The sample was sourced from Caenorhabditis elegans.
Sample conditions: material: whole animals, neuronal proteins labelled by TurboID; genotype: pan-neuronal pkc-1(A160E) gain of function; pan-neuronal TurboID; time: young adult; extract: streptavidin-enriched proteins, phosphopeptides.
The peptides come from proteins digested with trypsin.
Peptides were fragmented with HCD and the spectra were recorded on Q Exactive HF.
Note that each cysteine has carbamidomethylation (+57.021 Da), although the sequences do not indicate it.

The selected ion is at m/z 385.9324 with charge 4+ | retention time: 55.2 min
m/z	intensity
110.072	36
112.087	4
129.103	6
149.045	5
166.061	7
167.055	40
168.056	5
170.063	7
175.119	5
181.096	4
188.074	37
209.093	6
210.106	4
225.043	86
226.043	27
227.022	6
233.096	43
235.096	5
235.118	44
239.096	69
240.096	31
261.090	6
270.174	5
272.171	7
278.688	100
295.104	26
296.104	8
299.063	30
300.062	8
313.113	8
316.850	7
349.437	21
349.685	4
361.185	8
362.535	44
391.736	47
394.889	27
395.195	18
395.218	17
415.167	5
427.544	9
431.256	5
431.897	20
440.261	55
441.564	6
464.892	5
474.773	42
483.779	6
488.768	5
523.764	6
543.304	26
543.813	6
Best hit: MEPHS[Phospho]PPEKRPR
Confidence in the match: high
Modified residues: phosphorylation on S5
Chemical formula: C62H102N21O21PS
Calculated mass: 1539.7017 Da
Bond coverage: 8 of 11
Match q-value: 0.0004
Protein: MEF2 transcription factor homolog (mef-2, Q9U325)
Protein's organism: Caenorhabditis elegans
Residues whose order the peaks leave open: M1-E2, P7-E8, K9-R10
Peak identities: {"y1": 175.119, "y2": 272.171, "y4^2+": 278.688, "y6^2+": 391.736, "y7^2+": 440.261, "y8^2+": 523.764, "y9^3+": 395.195, "y10^3+": 427.544, "b2": 261.090, "y4-17^2+": 270.174, "y7-18^2+": 431.256, "y8-98^2+": 474.773, "y9-98^2+": 543.304, "b4-18^2+": 239.096, "a2": 233.096, "internal PH": 235.118, "Imm-H": 110.072, "Imm-R-17": 112.087}